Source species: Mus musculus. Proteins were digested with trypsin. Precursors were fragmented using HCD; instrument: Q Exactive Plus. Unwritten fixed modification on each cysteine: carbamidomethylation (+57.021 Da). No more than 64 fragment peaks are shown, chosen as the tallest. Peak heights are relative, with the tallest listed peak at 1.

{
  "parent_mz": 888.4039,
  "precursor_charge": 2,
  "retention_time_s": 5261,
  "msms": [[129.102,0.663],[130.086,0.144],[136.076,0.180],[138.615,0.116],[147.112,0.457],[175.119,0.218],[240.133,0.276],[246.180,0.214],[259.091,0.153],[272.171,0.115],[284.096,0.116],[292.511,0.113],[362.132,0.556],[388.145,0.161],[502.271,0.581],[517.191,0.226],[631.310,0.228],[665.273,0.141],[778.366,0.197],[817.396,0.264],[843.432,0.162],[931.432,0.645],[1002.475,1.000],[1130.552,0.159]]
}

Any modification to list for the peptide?
Yes. Present: cyclisation to pyroglutamate on the N-terminus.

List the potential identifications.
1) (pyro)-QFEEEKANWEAQQR 0.99

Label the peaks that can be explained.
{"175.12": "y1", "259.09": "internal EE", "388.15": "b3", "502.27": "y4", "517.19": "b4", "631.31": "y5", "817.40": "y6", "931.43": "y7", "1002.48": "y8", "1130.55": "y9"}

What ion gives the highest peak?
The ion at m/z 1002.475 is y8, corresponding to the last 8 residues (ANWEAQQR), charge 1+.

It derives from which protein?
Septin-7 (Septin7, O55131), residues 402 to 415.

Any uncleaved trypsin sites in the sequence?
The number of missed sites is 1: after K6.

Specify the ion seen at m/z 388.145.
Identity of m/z 388.145: b3 - the first 3 residues (QFE), charge 1+.